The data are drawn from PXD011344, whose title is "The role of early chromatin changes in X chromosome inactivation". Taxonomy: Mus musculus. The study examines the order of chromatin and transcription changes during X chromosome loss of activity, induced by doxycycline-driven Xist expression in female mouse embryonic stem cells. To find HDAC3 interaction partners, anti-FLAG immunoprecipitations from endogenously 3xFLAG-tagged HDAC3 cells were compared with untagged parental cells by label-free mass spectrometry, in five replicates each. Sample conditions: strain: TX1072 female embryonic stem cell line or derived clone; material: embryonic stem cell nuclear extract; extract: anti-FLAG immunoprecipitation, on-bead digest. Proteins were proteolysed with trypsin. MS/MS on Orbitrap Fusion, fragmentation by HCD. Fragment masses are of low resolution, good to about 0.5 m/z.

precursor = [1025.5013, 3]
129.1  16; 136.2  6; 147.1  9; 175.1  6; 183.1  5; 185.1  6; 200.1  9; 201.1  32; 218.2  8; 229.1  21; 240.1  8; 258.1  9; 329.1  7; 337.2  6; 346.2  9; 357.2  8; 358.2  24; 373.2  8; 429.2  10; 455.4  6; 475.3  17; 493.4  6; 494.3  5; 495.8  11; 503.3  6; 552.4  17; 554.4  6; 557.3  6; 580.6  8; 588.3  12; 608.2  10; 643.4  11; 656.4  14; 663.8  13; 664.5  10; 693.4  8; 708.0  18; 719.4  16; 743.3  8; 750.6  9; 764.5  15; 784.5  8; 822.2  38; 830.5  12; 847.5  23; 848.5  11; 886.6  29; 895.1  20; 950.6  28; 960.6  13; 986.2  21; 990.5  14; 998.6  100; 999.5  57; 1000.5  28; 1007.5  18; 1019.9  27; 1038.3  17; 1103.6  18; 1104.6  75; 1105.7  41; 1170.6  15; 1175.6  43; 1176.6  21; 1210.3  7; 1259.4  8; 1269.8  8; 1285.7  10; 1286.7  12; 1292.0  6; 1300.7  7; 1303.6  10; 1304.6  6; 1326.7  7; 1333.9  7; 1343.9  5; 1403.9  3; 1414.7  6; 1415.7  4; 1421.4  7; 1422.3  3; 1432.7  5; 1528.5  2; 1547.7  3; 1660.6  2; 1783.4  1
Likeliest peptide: DLEAKVKDQEEELDEQAGSIQMLEQAK (prob. 99%)
Theoretical neutral mass: 3073.4761 Da; Precursor mass error: +1.9 ppm; Protein match: Unconventional myosin-XVIIIa (Myo18a, Q9JMH9); Protein's organism: Mus musculus; Observed mass: 3073.482 Da; Residues the ladder does not order: D1-L2, D8-E11, E12-L13, G18-S19
Fragment assignments:
y_1	147.1
y_2	218.2
y_3	346.2
y_4	475.3
y_5	588.3
y_6	719.4
y_7	847.5
y_8	960.6
y_10	1104.6
y_11	1175.6
y_12	1303.6
y_13	1432.7
y_14	1547.7
y_21²⁺	1210.3
b_2	229.1
b_3	358.2
b_4	429.2
b_5	557.3
b_6	656.4
b_7	784.5
b_11	1285.7
b_11²⁺	643.4
b_13²⁺	764.5
b_14²⁺	822.2
b_16²⁺	950.6
b_17²⁺	986.2
b_23²⁺	1300.7
y_1-H2O	129.1
y_2-H2O	200.1
y_12-NH3	1286.7
a_2	201.1
b_12²⁺ or y_13-H2O²⁺	708.0
b_15²⁺ or y_16-H2O²⁺	886.6
precursor-H2O³⁺	1019.9
y_7+i	848.5
y_10+i	1105.7
y_11+i	1176.6
y_12+i	1304.6